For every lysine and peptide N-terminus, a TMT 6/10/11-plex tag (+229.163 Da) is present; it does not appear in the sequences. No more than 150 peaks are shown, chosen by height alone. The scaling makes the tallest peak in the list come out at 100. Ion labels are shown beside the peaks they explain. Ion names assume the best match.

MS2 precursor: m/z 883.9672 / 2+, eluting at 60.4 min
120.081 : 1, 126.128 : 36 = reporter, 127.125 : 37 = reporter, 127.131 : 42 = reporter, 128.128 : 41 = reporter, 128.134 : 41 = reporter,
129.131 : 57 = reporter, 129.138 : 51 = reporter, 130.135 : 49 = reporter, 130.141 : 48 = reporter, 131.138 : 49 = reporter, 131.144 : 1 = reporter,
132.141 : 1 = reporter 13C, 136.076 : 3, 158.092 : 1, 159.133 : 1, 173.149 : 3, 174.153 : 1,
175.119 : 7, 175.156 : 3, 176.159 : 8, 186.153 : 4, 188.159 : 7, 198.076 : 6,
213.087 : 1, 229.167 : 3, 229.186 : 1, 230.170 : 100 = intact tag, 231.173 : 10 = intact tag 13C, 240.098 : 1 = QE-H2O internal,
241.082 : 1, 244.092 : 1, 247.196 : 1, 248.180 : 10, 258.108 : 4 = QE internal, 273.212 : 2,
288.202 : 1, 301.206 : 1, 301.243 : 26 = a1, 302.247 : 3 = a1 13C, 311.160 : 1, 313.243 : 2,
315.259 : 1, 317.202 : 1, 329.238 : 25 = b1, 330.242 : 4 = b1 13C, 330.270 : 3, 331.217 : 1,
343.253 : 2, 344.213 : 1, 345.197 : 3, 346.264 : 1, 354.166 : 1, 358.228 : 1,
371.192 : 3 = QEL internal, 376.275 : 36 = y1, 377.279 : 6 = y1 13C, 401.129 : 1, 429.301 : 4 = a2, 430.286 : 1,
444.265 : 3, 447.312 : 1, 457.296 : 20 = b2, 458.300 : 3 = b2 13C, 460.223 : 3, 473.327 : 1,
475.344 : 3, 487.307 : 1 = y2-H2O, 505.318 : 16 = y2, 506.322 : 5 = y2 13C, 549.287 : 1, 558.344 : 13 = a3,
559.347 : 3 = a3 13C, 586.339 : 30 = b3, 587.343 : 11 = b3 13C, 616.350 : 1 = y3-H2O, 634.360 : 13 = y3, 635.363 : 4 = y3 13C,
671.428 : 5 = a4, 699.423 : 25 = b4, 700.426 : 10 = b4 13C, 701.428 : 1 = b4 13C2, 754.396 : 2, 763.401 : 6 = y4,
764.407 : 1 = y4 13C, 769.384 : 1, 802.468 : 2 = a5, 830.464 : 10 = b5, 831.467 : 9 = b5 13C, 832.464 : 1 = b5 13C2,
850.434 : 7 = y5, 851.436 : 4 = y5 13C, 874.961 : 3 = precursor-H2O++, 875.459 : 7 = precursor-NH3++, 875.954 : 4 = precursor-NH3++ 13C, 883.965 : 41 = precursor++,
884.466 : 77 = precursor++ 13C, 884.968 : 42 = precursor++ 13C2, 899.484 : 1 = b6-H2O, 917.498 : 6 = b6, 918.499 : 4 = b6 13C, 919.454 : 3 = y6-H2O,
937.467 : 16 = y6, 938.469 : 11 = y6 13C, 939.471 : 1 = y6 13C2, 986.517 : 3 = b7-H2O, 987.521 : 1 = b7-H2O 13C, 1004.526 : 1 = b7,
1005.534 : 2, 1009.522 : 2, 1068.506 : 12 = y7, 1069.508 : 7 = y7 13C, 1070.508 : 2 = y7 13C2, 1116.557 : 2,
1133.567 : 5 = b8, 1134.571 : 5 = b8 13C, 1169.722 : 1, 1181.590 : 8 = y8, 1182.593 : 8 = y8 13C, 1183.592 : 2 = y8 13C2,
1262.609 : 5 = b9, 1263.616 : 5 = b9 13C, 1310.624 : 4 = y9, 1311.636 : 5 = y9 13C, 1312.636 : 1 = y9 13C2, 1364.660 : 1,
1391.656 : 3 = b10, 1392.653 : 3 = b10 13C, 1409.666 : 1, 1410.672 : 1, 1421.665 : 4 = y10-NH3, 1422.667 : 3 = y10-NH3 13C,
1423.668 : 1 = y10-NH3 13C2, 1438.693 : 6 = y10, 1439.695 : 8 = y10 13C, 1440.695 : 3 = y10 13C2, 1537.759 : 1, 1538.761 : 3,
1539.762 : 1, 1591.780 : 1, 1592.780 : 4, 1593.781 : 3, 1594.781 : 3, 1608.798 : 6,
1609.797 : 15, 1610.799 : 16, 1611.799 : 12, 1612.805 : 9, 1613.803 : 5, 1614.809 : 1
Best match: VQELMSSEEEK [99%]
PTMs: only the fixed ones
Formula: C69[13C]8H129N15[15N]2O27S
Calculated monoisotopic mass: 1765.9174 Da
Error: +1.4 ppm
Backbone bonds with an ion: 10 of 10
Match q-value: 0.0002
Protein match: PX domain-containing protein kinase-like protein (Dmel\CG8726, A1Z782)
Location: 492-502
Taxon: Drosophila melanogaster
Residues the ladder does not order: none

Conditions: The sample derives from Drosophila melanogaster. Conditions of this sample: run type: fraction series; strain: w1118; material: thorax (skeletal muscle), male; mixed conditions: age 1 week and 8 weeks; fraction: 9. The protease here was trypsin. Acquisition: HCD on Orbitrap Fusion.